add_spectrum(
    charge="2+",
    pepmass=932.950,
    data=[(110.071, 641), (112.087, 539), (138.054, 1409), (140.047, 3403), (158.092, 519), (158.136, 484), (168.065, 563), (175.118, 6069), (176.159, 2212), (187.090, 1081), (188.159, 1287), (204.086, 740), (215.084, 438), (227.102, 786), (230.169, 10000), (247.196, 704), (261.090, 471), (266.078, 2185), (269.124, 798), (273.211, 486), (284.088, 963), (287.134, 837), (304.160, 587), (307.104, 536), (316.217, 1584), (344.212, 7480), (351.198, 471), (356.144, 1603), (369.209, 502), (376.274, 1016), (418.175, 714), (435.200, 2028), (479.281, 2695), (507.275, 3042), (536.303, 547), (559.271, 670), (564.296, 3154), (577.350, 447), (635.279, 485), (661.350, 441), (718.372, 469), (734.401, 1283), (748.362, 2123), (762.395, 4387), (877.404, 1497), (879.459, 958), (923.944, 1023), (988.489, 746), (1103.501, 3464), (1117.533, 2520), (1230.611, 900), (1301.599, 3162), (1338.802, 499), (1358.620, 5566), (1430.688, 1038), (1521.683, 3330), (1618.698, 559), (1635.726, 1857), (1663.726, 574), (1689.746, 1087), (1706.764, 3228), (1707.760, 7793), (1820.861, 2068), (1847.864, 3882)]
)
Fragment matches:
m/z 175.118: y1
m/z 304.160: y2
m/z 435.200: y3
m/z 635.279: y5
m/z 748.362: y6
m/z 877.404: y7
m/z 1103.501: y9
m/z 1301.599: y11
m/z 1358.620: y12
m/z 1521.683: y13
m/z 344.212: b1
m/z 507.275: b2
m/z 564.296: b3
m/z 661.350: b4
m/z 762.395: b5
m/z 988.489: b7
m/z 1117.533: b8
m/z 1230.611: b9
m/z 1430.688: b11
m/z 158.092: y1-NH3
m/z 287.134: y2-NH3
m/z 418.175: y3-NH3
m/z 316.217: a1
m/z 479.281: a2
m/z 536.303: a3
m/z 734.401: a5
m/z 923.944: prec-H2O++
m/z 227.102: int(PE)
m/z 261.090: int(EM)
m/z 356.144: int(PEE)
m/z 112.087: R-NH3 immonium
m/z 230.169: intact tag
Candidate peptides: {"[+229.1629]-NYGPTPEELAEMER": "99%"}
Modifications: a TMT 6/10/11-plex tag on the N-terminus | Elemental formula: C77[13C]4H126N19[15N]O28S | Theoretical neutral mass: 1863.8876 Da | Intensity explained: 63% | Cleavages seen: 11 of 13 | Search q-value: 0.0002 | Taxon: Nematostella vectensis | Observed mass: 1863.885 Da | Stretches of unproven order: P6-E7, A10-E11

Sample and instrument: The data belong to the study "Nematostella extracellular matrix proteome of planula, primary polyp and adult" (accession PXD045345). Material from Nematostella vectensis was analysed. Experimental condition: material: decellularized mesoglea (extracellular matrix). Protease: trypsin. Acquisition instrument: Q Exactive.